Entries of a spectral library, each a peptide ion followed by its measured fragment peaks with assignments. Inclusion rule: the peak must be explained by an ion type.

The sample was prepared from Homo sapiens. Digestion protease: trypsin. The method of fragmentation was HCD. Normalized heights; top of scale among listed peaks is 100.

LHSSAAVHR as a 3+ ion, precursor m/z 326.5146
110.071; 48 = Imm-H
147.077; 9 = SS-CO internal
156.593; 21 = y2++
157.061; 7 = SS-H2O internal
158.093; 7 = y1-NH3
175.072; 10 = SS internal
175.119; 59 = y1
206.127; 11 = y3++
223.155; 17 = a2
225.098; 14 = HS internal
241.645; 7 = y4++
251.150; 39 = b2
277.164; 7 = y5++
288.820; 17 = y8+++
294.167; 11 = y2-H2O
295.151; 15 = y2-NH3
312.178; 100 = y2
338.182; 6 = b3
383.167; 21 = HSSA internal
411.246; 53 = y3
423.720; 9 = y8-H2O++
478.241; 12 = b5-H2O
482.283; 42 = y4
496.251; 12 = b5
553.320; 25 = y5
567.289; 9 = b6
640.352; 14 = y6
727.385; 16 = y7
Posterior probability: 99%

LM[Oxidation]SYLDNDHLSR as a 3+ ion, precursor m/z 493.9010
110.071; 14 = Imm-H
136.076; 32 = Imm-Y
175.119; 19 = y1
197.128; 23 = b2-CH4SO
223.108; 96 = SY-CO internal
235.075; 16 = M[Oxidation]S internal
251.103; 38 = SY internal
256.650; 15 = y4++
261.126; 28 = b2
262.151; 36 = y2
371.185; 20 = y6++
375.234; 46 = y3
398.138; 13 = M[Oxidation]SY internal
428.699; 36 = y7++
472.570; 22 = p-CH4SO+++
476.731; 10 = y8-NH3++
485.240; 56 = y8++
512.294; 66 = y4
566.771; 28 = y9++
601.283; 21 = y10-H2O++
610.289; 40 = y10++
627.322; 19 = y5
651.805; 14 = y11-CH4SO++
683.807; 11 = y11++
741.361; 40 = y6
839.361; 8 = y7-NH3
856.390; 100 = y7
951.463; 7 = y8-H2O
969.474; 74 = y8
Posterior probability: 99%

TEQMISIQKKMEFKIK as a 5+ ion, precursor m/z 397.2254
120.082; 6 = Imm-F
129.103; 42 = y1-H2O
130.088; 7 = y1-NH3
147.114; 11 = y1
173.130; 98 = IS-CO internal
201.125; 18 = IS internal
203.104; 12 = a2
231.100; 23 = b2
260.198; 9 = y2
359.159; 100 = b3
460.611; 23 = y11+++
472.188; 10 = b4-H2O
490.201; 52 = b4
535.364; 10 = y4
581.349; 11 = y9-H2O++
581.846; 19 = y9-NH3++
795.450; 9 = y6
923.547; 6 = y7
Posterior probability: 99%